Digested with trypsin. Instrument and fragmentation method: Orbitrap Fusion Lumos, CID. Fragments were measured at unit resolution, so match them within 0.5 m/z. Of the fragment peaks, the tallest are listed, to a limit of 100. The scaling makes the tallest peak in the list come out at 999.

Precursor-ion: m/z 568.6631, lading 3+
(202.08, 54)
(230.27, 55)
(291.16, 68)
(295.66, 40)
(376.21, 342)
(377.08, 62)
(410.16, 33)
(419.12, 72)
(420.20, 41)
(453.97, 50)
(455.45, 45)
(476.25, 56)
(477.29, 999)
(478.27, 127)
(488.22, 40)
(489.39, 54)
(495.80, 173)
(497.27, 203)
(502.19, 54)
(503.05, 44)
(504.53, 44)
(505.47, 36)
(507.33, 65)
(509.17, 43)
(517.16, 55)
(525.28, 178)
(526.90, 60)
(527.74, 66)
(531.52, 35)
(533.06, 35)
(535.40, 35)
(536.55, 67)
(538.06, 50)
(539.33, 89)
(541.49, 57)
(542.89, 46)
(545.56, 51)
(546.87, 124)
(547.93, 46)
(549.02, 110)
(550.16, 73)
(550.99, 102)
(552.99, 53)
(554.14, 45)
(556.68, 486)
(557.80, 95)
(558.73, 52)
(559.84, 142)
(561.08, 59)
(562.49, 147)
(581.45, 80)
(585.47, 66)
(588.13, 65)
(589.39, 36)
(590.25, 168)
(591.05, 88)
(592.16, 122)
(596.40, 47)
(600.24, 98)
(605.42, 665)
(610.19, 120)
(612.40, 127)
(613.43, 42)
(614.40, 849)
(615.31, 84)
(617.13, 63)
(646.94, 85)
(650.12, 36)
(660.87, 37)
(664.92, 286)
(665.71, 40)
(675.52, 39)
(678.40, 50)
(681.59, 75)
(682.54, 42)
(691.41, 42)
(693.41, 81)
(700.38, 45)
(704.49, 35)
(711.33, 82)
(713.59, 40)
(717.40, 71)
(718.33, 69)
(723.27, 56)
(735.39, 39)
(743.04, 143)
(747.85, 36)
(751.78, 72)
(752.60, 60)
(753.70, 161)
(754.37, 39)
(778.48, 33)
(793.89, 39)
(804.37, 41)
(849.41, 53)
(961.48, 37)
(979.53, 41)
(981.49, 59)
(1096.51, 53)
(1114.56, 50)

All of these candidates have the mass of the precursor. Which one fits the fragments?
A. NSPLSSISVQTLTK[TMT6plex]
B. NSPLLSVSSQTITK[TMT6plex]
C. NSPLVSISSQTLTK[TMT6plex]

Choice B, NSPLLSVSSQTITK[TMT6plex].

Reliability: secure
Assigned peaks: y2 477.29 | b12^2 614.40 | b12-H2O^2 605.42 | y1 376.21 | b13^2 664.92 | y7^2 or a5 497.27 | b5 525.28 | y9^2 or y3 590.25 | y12-H2O^2 743.04 | y2 13C 478.27 | b6 612.40 | y8^2 546.87 | b11-H2O^2 549.02 | y10^2 646.94 | b7 711.33 | b7-H2O 693.41 | y1 13C 377.08 | b2 202.08 | b11 1114.56 | y4 691.41 | b6 13C 613.43